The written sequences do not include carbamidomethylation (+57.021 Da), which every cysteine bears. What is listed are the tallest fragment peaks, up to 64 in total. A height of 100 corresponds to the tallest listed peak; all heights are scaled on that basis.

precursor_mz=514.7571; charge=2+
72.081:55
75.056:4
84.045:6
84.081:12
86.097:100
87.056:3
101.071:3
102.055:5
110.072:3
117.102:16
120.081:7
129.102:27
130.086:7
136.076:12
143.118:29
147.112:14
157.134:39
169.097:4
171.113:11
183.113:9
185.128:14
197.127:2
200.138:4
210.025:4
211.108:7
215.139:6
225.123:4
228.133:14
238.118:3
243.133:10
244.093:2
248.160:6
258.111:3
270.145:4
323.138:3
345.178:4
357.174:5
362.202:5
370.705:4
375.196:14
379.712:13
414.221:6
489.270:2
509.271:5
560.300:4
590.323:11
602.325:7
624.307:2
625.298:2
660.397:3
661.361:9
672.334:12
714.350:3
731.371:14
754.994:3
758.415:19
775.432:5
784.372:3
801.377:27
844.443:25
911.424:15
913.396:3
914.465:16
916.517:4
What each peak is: 147.112 -> y1, 248.160 -> y2, 362.202 -> y3, 509.271 -> y4, 672.334 -> y5, 801.377 -> y6, 228.133 -> b2, 357.174 -> b3, 129.102 -> y1-H2O, 130.086 -> y1-NH3, 345.178 -> y3-NH3, 911.424 -> y7-H2O, 211.108 -> b2-NH3, 200.138 -> a2, 72.081 -> imm V, 84.045 -> imm E-H2O, 84.081 -> imm K-NH3, 87.056 -> imm N, 101.071 -> imm Q, 102.055 -> imm E, 120.081 -> imm F, 136.076 -> imm Y
Best hit: VQEYFNTK
Confidence: near certain, 99%
Modified residues: none
Calculated mass: 1027.4975 Da
Error: +2.1 ppm
Share of listed intensity explained: 37%
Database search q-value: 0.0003
Neutral mass: 1027.500 Da
Stretches of unproven order: V1-Q2

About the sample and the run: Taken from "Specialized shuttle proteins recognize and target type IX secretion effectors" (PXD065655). Taxon: Flavobacterium johnsoniae. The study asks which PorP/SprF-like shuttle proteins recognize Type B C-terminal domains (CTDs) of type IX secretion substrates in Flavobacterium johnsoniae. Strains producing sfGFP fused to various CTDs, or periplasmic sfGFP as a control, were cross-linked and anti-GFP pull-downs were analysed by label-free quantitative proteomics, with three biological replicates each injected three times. Recorded for this sample: strain: CJ1827 (streptomycin-resistant derivative of ATCC 17061); material: cell lysate; medium: Casitone Yeast Extract (CYE); extract: anti-GFP co-immunoprecipitation after DSSO cross-linking. Protein cleavage by trypsin. The experiment used Q Exactive Plus as its mass spectrometer. Fragment m/z values are singly charged equivalents where a charge could be assigned, and as recorded otherwise.